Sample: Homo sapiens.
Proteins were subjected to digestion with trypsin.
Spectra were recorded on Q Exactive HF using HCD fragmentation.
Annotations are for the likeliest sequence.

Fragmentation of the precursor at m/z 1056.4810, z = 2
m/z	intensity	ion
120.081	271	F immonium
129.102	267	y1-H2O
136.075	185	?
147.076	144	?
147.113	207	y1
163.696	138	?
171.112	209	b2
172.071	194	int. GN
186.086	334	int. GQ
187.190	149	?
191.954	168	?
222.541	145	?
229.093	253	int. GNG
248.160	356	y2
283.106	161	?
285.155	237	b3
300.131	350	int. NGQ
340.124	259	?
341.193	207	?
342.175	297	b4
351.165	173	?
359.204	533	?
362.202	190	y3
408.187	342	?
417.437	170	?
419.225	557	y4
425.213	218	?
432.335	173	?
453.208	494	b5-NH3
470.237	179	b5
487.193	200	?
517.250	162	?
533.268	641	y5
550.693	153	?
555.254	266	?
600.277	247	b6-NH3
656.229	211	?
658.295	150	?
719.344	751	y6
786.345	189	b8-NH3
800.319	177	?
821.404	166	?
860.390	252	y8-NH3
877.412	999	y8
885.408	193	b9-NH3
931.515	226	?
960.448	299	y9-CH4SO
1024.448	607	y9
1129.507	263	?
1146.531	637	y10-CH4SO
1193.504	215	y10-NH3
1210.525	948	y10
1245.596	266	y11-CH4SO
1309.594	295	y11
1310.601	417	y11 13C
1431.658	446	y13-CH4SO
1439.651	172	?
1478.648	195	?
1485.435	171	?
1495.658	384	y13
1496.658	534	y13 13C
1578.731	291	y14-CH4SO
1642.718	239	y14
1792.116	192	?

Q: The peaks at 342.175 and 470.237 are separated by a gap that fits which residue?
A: Observed difference: 128.062. Matching residue: glutamine (Q). Residue mass: 128.059.

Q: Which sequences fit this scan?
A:
- LGNGQFGEVWM(ox)GTWNGNTK | 99%

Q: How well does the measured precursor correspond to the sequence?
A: The calculated m/z comes out at 1056.4838, for an error of -2.7 ppm.

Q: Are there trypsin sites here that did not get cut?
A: Count: 0.